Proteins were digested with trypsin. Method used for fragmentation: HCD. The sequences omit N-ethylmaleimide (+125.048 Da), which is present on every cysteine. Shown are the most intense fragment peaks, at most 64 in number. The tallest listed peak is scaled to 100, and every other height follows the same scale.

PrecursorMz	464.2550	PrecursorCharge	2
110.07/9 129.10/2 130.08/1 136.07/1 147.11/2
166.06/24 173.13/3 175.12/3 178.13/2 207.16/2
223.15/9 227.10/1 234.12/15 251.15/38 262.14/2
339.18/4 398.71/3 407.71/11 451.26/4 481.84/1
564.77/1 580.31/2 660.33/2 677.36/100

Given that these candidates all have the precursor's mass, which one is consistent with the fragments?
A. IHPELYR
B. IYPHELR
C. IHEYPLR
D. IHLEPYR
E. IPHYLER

Option A. Ion matches (b and y): 7 for A, 2 for B, 5 for C, 5 for D and 3 for E.

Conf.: very high, 99%
Ion assignments: 110.07 imm H | 136.07 imm Y | 175.12 y1 | 223.15 a2 | 227.10 internal PE | 251.15 b2 | 339.18 y5 2+ | 398.71 y6-H2O 2+ | 407.71 y6 2+ | 451.26 y3 | 580.31 y4 | 660.33 y5-NH3 | 677.36 y5